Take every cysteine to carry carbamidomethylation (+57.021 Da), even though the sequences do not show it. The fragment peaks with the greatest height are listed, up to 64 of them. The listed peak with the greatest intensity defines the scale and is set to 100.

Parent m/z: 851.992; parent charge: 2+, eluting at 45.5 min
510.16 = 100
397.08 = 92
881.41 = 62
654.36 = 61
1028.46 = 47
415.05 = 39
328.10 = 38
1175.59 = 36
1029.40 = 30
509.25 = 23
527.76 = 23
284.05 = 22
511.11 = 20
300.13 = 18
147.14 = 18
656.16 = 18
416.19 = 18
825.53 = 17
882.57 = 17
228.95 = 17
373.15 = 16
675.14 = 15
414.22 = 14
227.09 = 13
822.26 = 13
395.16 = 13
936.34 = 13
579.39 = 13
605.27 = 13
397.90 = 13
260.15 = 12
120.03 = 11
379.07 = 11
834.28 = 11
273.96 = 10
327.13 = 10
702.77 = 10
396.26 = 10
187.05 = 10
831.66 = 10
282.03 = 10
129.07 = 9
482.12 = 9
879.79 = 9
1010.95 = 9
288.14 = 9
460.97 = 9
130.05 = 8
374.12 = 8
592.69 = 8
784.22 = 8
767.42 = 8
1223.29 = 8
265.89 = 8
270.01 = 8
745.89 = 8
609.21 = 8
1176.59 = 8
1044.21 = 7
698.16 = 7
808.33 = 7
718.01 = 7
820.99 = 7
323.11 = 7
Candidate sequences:
1. [Acetyl]-ADVSLFFGGLPAILLK | 99%
Modified residues: acetylation on the N-terminus; Chemical formula: C83H131N17O21; Cleavages seen: 11 of 15; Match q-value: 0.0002; Protein's organism: Drosophila melanogaster
Assigned peaks:
  120.03 immonium F
  129.07 y1-H2O
  147.14 y1
  228.95 b2
  260.15 y2
  300.13 a3
  328.10 b3
  373.15 y3
  397.08 b4-H2O
  397.90 b4-H2O isotope
  415.05 b4
  510.16 b5-H2O
  511.11 b5-H2O isotope
  654.36 y6
  675.14 b6
  767.42 y7
  822.26 b7
  881.41 y9
  882.57 y9 isotope
  936.34 b9
  1028.46 y10
  1029.40 y10 isotope
  1175.59 y11
  1176.59 y11 isotope

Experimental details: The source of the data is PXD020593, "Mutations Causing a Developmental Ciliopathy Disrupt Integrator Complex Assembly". Organisms in this study: Drosophila melanogaster and Homo sapiens. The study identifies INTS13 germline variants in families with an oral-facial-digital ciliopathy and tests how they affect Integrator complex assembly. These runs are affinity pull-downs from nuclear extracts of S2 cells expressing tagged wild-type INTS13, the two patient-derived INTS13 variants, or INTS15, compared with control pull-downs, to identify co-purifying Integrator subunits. Proteolysis was carried out with trypsin. Instrument = Orbitrap Fusion. MS2 resolution: low (0.5 m/z tolerance).